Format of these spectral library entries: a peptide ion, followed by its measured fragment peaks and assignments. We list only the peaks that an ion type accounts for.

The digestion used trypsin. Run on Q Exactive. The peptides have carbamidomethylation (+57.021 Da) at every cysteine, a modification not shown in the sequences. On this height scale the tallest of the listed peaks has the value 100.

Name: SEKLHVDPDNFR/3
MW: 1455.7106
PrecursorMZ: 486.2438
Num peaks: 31
158.092 4 y1-NH3
175.119 26 y1
185.092 2 internal-DP-CO
189.087 12 a2
209.140 4 internal-HV-CO
213.086 3 internal-DP
217.082 4 b2
237.135 5 internal-HV
251.150 7 internal-LH
305.160 2 y2-NH3
312.155 2 internal-VDP
322.187 3 y2
327.130 3 internal-PDN
352.161 4 internal-HVD
379.245 2 internal-KLH
405.211 2 b7++
419.203 5 y3-NH3
436.230 30 y3
458.260 3 b4
465.244 4 internal-LHVD
534.229 3 y4-NH3
551.255 12 y4
567.327 7 a5
577.311 2 b5-H2O
595.318 11 b5
630.297 2 y5-H2O
631.279 8 y5-NH3
648.309 100 y5
763.339 10 y6
862.406 6 y7
999.459 4 y8
ID confidence: 99%

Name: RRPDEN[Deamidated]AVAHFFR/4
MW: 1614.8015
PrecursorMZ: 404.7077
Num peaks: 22
158.092 6 y1-NH3
171.112 3 internal-AV
175.119 26 y1
209.105 8 internal-AH
254.160 4 internal-RP
257.138 7 internal-HF-CO
285.134 6 internal-HF
296.183 7 b2-NH3
305.160 10 y2-NH3
322.188 18 y2
452.228 6 y3-NH3
469.255 56 y3
508.264 8 b4-NH3
525.288 53 b4
589.289 4 y4-NH3
606.312 33 y4
654.332 19 b5
677.349 23 y5
769.357 100 b6
812.400 15 a7
840.390 49 b7
1010.500 16 b9
ID confidence: 90%